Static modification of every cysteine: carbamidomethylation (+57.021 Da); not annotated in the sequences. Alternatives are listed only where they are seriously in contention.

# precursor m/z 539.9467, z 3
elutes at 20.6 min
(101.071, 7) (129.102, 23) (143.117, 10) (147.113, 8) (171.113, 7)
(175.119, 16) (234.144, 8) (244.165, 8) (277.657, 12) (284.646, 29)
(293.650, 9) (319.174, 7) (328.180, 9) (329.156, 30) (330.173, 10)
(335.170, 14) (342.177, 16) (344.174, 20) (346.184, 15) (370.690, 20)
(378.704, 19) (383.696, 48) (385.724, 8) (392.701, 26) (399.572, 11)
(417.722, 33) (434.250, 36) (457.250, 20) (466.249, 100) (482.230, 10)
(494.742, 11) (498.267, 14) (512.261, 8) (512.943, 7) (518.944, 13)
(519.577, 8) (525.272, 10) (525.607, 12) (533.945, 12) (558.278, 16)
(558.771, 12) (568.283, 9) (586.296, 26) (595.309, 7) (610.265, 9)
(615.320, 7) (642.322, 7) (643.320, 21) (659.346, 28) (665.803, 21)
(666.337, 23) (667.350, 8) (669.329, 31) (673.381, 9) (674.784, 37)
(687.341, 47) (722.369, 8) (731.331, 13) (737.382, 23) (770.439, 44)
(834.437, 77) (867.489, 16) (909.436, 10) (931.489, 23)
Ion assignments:
mz,ion
147.113,y1
234.144,y2
482.230,y4
595.309,y5
737.382,y7
834.437,y8
417.722,y8++
931.489,y9
466.249,y9++
329.156,b3
457.250,b4
586.296,b5
293.650,b5++
687.341,b6
344.174,b6++
392.701,b7++
512.261,b10++
642.322,b12++
129.102,y1-H2O
770.439,y8-CH4SO
385.724,y8-CH4SO++
867.489,y9-CH4SO
434.250,y9-CH4SO++
568.283,b5-H2O
284.646,b5-H2O++
669.329,b6-H2O
335.170,b6-H2O++
383.696,b7-H2O++
659.346,a6
533.945,prec-H2O+++
Best match: RGDKETPPAALM[+15.9949]TSK (confidence 99%)
Molecular formula: C67H116N20O24S | Theoretical neutral mass: 1616.8192 Da | Error: -0.6 ppm | Backbone bonds with an ion: 11 of 14 | Protein: Protein PRRC2A (Prrc2a, Q7TSC1) | Order not shown by the fragments: R1-D3

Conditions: Sample organism: Mus musculus. Conditions of this sample: material: keratinocytes; genotype: Cre-inducible TurboID-MAP3K1 transgenic. Digestion: trypsin. Tandem mass spectra were obtained on Orbitrap Eclipse by means of HCD fragmentation.